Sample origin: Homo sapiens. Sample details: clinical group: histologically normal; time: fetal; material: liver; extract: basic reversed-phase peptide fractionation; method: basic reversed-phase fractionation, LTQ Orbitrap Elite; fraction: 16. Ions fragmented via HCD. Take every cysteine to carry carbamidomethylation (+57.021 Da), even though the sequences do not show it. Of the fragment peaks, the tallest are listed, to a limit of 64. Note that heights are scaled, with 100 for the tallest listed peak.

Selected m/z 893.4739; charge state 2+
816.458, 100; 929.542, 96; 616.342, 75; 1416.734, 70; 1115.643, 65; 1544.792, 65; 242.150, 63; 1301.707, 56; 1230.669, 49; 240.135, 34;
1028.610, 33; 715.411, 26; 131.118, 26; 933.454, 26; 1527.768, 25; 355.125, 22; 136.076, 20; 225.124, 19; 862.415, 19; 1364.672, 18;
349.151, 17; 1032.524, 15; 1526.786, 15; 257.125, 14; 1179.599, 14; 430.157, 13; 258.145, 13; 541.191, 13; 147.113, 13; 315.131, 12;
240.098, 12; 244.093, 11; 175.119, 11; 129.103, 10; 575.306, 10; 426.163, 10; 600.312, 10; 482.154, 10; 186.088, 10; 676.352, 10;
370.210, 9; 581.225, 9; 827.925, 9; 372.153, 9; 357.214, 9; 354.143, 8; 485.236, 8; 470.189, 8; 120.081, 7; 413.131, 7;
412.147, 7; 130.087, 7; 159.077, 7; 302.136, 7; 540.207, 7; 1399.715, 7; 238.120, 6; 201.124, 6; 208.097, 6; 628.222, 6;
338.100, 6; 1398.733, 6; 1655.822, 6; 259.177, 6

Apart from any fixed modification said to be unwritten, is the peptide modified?
The answer is no.

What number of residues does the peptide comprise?
The peptide has 17 residues.

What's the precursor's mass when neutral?
The neutral mass is 1784.933 Da, from (m/z − 1.00728) × 2.

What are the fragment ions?
816.458 is y8; 929.542 is y9; 616.342 is y6; 1416.734 is y14; 1115.643 is y11; 1544.792 is y15; 242.150 is b2; 1301.707 is y13; 1230.669 is y12; 240.135 is internal TVG-H2O; 1028.610 is y10; 715.411 is y7; 1527.768 is y15-NH3; 225.124 is b2-NH3; 1526.786 is y15-H2O; 257.125 is internal QQ; 430.157 is internal QDAD; 258.145 is internal TVG; 315.131 is internal QDA; 244.093 is internal QD; 370.210 is b3; 827.925 is y16-H2O++; 372.153 is internal QQD; 485.236 is b4; 302.136 is internal DSV; 1399.715 is y14-NH3; 201.124 is internal TV; 1398.733 is y14-H2O; 1655.822 is y16-NH3

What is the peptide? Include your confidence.
1) IQQDADSVITVGRGEVV [very high, 99%]

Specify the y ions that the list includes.
y6, y7, y8, y9, y10, y11, y12, y13, y14 and y15.